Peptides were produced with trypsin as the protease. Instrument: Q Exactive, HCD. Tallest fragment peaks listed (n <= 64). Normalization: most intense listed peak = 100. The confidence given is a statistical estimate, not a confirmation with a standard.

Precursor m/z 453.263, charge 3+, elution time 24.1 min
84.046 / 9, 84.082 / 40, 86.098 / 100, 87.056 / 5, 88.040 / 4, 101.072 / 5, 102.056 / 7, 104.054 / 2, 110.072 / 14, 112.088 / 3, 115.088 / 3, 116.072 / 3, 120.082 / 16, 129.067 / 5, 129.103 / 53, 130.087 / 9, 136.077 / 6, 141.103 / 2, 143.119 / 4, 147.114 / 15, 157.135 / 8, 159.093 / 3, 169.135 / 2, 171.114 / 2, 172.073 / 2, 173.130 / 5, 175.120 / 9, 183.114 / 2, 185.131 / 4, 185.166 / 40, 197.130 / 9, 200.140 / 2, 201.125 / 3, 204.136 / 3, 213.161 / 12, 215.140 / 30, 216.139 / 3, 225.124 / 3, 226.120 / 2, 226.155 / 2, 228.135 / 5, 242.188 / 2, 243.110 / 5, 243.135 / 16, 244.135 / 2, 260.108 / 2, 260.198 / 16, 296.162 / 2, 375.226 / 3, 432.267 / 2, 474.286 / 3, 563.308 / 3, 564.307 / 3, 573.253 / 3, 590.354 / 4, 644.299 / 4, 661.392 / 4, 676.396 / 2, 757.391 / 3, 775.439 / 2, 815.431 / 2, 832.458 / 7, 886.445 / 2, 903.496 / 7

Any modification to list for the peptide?
No modifications to list.

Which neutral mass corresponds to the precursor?
1356.767 Da, found by subtracting 1.00728 from the m/z and multiplying the difference by 3.

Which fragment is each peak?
{"y(1) +K": 147.114, "y(2) +L": 260.198, "y(3) +D": 375.226, "y(5) +SK": 590.354, "y(6) +A": 661.392, "y(7) +N": 775.439, "y(8) +G": 832.458, "y(9) +A": 903.496, "b(2) +VL": 213.161, "y(1)-H2O": 129.103, "y(1)-NH3": 130.087, "y(2)-H2O": 242.188, "y(8)-NH3": 815.431, "y(11)-H2O(2+)": 564.307, "a(2)": 185.166, "int AG-CO": 101.072, "int AG": 129.067, "int LA-CO": 157.135, "int GN": 172.073, "int LA": 185.131, "int LE-CO": 215.140, "int LE-H2O": 225.124, "int AGN": 243.110, "int LE": 243.135, "E-H2O immonium": 84.046, "K-NH3 immonium": 84.082, "L/I immonium": 86.098, "N immonium": 87.056, "D immonium": 88.040, "E immonium": 102.056}

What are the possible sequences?
VLELAGNASKDLK
ID confidence: 0.99
Next best: none